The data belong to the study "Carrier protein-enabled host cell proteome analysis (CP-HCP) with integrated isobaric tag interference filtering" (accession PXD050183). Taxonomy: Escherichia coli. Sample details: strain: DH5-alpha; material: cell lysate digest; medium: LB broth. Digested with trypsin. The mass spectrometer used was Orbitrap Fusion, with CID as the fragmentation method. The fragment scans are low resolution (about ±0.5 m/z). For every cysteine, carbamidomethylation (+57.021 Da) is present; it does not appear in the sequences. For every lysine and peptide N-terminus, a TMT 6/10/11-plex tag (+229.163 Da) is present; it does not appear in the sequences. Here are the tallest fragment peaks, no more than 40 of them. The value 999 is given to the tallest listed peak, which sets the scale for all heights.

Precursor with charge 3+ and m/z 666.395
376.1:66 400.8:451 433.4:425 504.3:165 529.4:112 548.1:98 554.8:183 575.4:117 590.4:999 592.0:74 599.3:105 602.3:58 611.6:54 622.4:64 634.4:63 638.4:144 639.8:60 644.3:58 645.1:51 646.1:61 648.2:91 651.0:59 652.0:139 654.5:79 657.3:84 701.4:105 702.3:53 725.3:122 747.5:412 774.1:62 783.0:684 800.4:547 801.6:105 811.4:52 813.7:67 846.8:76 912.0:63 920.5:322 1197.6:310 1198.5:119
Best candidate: AWTIPVGATAPQAAGK 0.90
Modified residues: only the fixed ones
Molecular formula: C86[13C]8H151N21[15N]2O24
Cleavages seen: 7 of 15
Source protein: Ribosome-binding ATPase YchF (ychF, P0ABU3)
Location: 292-307
Neutral mass: 1996.163 Da
Ion assignments: y6²⁺ at 400.8, y2 at 433.4, y3 at 504.3, b9-H2O²⁺ at 554.8, y4 at 575.4, b10-H2O²⁺ at 590.4, b10²⁺ at 599.3, b11²⁺ at 648.2, b4 at 701.4, b4+i at 702.3, b13²⁺ at 747.5, b14-H2O²⁺ at 774.1, b14²⁺ at 783.0, y6 at 800.4, y6+i at 801.6, b15²⁺ at 811.4, b10 at 1197.6, b10+i at 1198.5